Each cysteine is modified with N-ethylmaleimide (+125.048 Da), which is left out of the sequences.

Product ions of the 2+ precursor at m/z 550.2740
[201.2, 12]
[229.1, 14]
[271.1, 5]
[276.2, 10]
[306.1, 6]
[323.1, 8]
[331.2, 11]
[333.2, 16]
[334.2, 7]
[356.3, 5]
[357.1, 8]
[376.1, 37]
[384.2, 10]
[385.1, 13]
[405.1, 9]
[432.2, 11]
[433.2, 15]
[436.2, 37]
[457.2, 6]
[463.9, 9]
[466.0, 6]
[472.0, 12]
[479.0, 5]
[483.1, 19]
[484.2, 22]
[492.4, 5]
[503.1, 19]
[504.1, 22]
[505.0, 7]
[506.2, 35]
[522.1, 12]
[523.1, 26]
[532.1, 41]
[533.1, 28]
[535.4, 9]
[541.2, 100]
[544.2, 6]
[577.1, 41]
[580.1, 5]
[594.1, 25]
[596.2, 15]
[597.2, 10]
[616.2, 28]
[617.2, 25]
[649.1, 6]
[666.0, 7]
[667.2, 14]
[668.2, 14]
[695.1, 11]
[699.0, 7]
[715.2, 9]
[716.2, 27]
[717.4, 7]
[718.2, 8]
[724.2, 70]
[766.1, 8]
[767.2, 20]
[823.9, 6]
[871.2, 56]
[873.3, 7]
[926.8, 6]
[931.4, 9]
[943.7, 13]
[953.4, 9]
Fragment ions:
| m/z | ion |
|---|---|
| 276.2 | y2+ +TR |
| 405.1 | y3+ +E |
| 506.2 | y4+ +T |
| 577.1 | y5+ +A |
| 724.2 | y6+ +F |
| 871.2 | y7+ +F |
| 436.2 | y7++ |
| 229.1 | b2+ +DL |
| 376.1 | b3+ +F |
| 523.1 | b4+ +F |
| 594.1 | b5+ +A |
| 695.1 | b6+ +T |
| 541.2 | parent-H2O++ |
Putative IDs:
1. DLFFATETR: confident
Modifications: none
Calculated monoisotopic mass: 1098.5346 Da
Mass error: -1.0 ppm
Order not shown by the fragments: D1-L2, T8-R9

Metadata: Proteolytic enzyme: trypsin. Precursors were fragmented using CID; instrument: Orbitrap Fusion Lumos. The fragment scans are low resolution (about ±0.5 m/z).